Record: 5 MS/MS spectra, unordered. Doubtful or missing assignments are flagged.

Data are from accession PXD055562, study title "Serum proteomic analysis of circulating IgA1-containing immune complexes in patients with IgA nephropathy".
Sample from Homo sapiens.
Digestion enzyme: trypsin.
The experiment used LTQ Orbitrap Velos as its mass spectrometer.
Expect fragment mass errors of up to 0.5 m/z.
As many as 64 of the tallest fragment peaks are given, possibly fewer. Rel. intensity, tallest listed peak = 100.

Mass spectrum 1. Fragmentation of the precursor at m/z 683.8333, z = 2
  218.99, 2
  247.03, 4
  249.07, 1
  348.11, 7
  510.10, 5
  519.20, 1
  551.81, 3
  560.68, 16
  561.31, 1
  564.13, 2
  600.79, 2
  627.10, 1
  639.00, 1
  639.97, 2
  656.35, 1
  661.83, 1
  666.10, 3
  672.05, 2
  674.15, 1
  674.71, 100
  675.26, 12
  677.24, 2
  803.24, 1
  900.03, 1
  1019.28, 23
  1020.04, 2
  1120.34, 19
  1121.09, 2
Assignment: VFTPNMICAGGEK
Estimated probability: 80%
Alternative assignments: none found
Fragment matches: b2 = 247.03 | b3 = 348.11 | y10++ = 510.10 | y11-H2O++ = 551.81 | y11++ = 560.68 | y6 = 564.13 | precursor-H2O++ = 674.71 | y10 = 1019.28 | y11 = 1120.34

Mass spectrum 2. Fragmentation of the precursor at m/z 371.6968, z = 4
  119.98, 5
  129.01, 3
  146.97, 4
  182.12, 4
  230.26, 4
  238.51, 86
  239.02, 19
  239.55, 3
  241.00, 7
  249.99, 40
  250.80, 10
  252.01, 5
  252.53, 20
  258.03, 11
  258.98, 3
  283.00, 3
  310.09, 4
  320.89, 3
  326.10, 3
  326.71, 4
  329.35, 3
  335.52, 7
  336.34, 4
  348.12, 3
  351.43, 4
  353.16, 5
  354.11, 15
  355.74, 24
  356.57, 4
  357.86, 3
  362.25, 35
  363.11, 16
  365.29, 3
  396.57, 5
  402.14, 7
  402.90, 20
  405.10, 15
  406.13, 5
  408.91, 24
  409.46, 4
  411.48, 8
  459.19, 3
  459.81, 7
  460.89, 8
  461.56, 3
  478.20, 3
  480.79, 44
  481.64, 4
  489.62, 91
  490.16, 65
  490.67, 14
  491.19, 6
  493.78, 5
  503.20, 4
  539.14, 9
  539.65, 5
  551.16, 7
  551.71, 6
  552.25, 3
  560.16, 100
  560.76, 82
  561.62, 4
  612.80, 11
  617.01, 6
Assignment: TRFVYHLSDLCK at M+2
Estimated probability: 99%
Alternative assignments: none found
Monoisotopic mass: 1480.7497 Da
Backbone bonds with an ion: 8 of 11
Fragment matches: immonium F = 119.98 | y1 = 146.97 | y2 = 249.99 | b4++ = 252.53 | b2 = 258.03 | b6++ = 402.90 | b3 = 405.10 | b3 iso1 = 406.13 | y10+++ = 408.91 | y4 = 478.20 | y8++ = 489.62 | y9++ = 539.14 | b9++ = 560.16 | y10++ = 612.80

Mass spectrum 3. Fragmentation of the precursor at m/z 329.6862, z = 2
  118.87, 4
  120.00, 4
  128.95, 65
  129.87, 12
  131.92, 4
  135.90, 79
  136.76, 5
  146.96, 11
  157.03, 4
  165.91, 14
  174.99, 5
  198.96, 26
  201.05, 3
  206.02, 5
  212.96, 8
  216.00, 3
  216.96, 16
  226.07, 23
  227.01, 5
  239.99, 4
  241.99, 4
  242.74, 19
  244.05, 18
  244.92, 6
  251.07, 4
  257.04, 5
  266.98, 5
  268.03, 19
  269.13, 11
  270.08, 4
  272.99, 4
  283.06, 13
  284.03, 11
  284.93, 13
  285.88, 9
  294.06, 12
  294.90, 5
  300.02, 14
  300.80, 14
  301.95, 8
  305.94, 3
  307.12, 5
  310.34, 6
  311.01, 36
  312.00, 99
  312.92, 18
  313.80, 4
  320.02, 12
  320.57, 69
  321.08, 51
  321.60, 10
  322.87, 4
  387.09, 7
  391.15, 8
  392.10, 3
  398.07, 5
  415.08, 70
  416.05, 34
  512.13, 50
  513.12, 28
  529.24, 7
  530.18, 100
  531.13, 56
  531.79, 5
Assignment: KPSGGGR
Estimated probability: 50%
Alternative assignments: KSPGGGR (prob. 5%)
Fragment matches, taking the likeliest candidate: y1-H2O = 157.03 | y1 = 174.99 | b2 = 226.07 | precursor-H2O++ = 320.57 | y6 = 530.18

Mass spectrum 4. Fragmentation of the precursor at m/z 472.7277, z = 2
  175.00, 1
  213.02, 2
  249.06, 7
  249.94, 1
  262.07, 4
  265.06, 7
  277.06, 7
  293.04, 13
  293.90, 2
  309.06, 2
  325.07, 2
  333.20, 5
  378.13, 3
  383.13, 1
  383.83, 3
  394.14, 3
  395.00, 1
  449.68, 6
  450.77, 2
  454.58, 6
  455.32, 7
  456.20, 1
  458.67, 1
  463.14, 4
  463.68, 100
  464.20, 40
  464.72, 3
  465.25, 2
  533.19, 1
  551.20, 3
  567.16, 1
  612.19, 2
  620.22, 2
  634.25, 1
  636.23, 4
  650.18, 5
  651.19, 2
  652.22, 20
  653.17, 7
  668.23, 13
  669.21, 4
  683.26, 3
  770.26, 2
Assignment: no reliable match

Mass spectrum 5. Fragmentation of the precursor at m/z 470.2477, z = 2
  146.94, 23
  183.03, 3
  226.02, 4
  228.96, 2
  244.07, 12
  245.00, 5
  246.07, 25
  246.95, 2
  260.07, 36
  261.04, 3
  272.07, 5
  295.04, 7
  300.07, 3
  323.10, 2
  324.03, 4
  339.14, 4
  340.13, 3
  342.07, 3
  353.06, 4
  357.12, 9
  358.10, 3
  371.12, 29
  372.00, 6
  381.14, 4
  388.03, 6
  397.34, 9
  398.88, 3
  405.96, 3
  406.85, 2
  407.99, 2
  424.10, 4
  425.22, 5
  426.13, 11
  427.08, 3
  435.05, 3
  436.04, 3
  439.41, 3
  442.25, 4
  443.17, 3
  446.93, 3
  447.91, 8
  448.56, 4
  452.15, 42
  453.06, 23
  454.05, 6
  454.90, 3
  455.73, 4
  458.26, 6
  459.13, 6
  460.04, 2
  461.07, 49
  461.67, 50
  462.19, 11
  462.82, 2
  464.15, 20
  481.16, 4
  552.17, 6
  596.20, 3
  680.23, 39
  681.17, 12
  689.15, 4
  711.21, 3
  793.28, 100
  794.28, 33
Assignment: LHTEAQIQ
Estimated probability: 90%
Alternative assignments: none found
Monoisotopic mass: 938.4821 Da
Precursor error: -1.4 ppm
Backbone bonds with an ion: 5 of 7
Fragment matches: y1 = 146.94 | y2 = 260.07 | a3 = 324.03 | y3-NH3 = 371.12 | y3-NH3 iso1 = 372.00 | y3 = 388.03 | b7++ = 397.34 | precursor-H2O++ = 461.07 | b4 = 481.16 | b5 = 552.17 | b6 = 680.23 | b6 iso1 = 681.17 | y6 = 689.15 | b7 = 793.28 | b7 iso1 = 794.28